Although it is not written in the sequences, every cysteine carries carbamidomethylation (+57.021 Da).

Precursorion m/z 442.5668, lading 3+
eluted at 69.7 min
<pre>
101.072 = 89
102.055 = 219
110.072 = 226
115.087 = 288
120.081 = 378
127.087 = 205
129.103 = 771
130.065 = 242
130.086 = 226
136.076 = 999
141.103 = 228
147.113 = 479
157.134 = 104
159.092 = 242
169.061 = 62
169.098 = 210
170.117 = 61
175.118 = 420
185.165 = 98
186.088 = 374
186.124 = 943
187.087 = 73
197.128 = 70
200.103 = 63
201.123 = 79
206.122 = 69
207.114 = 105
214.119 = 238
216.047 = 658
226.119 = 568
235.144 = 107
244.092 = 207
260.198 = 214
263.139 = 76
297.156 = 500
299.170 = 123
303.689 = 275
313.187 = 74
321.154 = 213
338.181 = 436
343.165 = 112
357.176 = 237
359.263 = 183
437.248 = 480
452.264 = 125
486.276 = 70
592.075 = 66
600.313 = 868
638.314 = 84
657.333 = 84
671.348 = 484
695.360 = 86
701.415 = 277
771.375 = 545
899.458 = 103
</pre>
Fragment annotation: 175.12 [y1], 338.18 [y2], 437.25 [y3], 600.31 [y4], 671.35 [y5], 899.46 [y7], 186.09 [b2], 299.17 [b3], 321.15 [y2-NH3], 169.06 [b2-NH3], 638.31 [b6-NH3], 357.18 [internal-LQD], 101.07 [imm. Q], 136.08 [imm. Y]
Sequences that fit: {"ANLQDIAYVYR": "99%"}
PTMs: none; Calculated mass: 1324.6776 Da; Precursor mass error: +0.8 ppm; Matched intensity: 34%; Bond coverage: 8 of 10; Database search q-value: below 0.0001; Protein match: GTP pyrophosphokinase (IGS65_002275, A0AAX1K3H9); Residues: 64-74; Organism: Streptococcus mutans; Stretches of unproven order: A1-N2, D5-I6

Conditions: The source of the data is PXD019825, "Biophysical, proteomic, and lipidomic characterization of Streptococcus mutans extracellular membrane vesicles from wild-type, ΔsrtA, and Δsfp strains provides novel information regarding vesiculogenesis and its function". Species: Streptococcus mutans serotype C. The sample: material: cytoplasmic membrane; medium: Terleckyj defined medium; genotype: wild type. Digestion enzyme: trypsin. Instrument of acquisition: Q Exactive HF.